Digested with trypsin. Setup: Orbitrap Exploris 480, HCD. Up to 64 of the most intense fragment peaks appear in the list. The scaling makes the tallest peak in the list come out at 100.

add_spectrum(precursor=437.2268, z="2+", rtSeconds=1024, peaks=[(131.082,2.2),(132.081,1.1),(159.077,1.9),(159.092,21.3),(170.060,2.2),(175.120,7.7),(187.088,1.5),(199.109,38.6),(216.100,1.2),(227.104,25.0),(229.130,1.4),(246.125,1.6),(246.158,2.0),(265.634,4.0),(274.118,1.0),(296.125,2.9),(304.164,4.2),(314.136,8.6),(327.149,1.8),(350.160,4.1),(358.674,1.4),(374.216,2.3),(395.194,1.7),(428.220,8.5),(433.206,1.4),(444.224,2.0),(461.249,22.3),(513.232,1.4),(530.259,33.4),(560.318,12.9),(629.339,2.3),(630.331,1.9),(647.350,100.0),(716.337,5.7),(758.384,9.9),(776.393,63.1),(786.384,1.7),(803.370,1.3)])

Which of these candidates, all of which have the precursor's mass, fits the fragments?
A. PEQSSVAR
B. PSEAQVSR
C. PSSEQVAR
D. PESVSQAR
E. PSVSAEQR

Answer: D
How many b and y ions match? 5 for A, 5 for B, 3 for C, 9 for D and 2 for E.

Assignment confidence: high
Peaks accounted for:
  175.12 y1
  199.11 a2
  216.10 int(SQ)
  227.10 b2
  229.13 y2-NH3
  246.16 y2
  296.13 b3-H2O
  314.14 b3
  374.22 y3
  395.19 b4-H2O
  428.22 precursor-H2O++
  444.22 y4-NH3
  461.25 y4
  560.32 y5
  629.34 y6-H2O
  647.35 y6
  758.38 y7-H2O
  776.39 y7